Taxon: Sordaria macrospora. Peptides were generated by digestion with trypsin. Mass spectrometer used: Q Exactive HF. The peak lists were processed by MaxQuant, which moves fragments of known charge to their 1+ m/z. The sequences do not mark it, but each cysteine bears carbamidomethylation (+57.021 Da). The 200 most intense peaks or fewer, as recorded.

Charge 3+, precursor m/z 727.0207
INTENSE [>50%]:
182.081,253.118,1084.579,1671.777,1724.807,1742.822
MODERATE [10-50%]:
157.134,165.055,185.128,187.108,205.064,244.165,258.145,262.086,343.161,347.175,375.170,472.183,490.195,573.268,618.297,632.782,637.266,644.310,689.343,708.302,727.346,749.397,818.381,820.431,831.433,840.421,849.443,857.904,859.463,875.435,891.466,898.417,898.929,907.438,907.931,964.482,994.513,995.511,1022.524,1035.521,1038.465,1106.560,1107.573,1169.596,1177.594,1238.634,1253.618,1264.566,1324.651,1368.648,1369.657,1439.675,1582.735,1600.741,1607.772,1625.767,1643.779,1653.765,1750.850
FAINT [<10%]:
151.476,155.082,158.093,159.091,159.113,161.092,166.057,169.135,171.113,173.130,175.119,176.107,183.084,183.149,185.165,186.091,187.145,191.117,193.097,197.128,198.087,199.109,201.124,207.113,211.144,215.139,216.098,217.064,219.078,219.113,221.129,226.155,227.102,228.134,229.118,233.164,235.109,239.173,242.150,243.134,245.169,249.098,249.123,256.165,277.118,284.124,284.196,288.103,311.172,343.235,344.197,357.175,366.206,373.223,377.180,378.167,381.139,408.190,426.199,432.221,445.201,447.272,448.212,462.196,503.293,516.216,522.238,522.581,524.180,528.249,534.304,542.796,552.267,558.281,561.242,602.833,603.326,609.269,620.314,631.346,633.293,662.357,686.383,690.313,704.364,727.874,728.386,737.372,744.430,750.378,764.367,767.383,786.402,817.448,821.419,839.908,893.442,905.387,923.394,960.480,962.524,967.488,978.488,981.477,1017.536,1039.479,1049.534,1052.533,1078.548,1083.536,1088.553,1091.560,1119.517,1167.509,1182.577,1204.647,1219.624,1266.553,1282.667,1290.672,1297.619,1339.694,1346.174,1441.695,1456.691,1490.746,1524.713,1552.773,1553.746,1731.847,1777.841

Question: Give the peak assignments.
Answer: 182.081 = y1 | 253.118 = y2 | 366.206 = y3 | 205.064 = b2 | 262.086 = b3 | 375.170 = b4 | 490.195 = b5 | 637.266 = b6 | 708.302 = b7 | 923.394 = b10 | 1119.517 = b12 | 1456.691 = b15 | 1600.741 = b17 | 1671.777 = b18 | 1742.822 = b19 | 907.438 = b20^2+ | 235.109 = y2-H2O | 1339.694 = y14-H2O | 198.087 = b3-CH4SO | 311.172 = b4-CH4SO | 426.199 = b5-CH4SO | 472.183 = b5-H2O | 573.268 = b6-CH4SO | 905.387 = b10-H2O | 1582.735 = b17-H2O | 1607.772 = b18-CH4SO | 1653.765 = b18-H2O | 1724.807 = b19-H2O | 347.175 = a4 | 609.269 = a6 | 1643.779 = a18 | 157.134 = internal AL-CO | 169.135 = internal PV-CO | 171.113 = internal GL | 173.130 = internal IS-CO | 185.128 = internal AL | 191.117 = internal FA-CO | 197.128 = internal PV | 199.109 = internal TP | 201.124 = internal IS | 216.098 = internal GGT | 219.113 = internal FA | 228.134 = internal GGL | 229.118 = internal LD | 256.165 = internal AAL | 343.161 = internal GGLD | 447.272 = internal PVHI | 534.304 = internal PVHIS | 183.084 = y1 M+1

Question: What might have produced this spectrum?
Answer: {"M(+15.99)GGLDFAGGTPVHISSGAAALAY": 0.99}

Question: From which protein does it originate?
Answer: Ammonium transporter (SMACR_02744, A0A8S9A388), residues 185 to 207.

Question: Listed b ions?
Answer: b2, b3, b4, b5, b6, b7, b10, b12, b15, b17, b18, b19 and b20.

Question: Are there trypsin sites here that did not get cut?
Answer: No.

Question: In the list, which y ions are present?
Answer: y1, y2 and y3.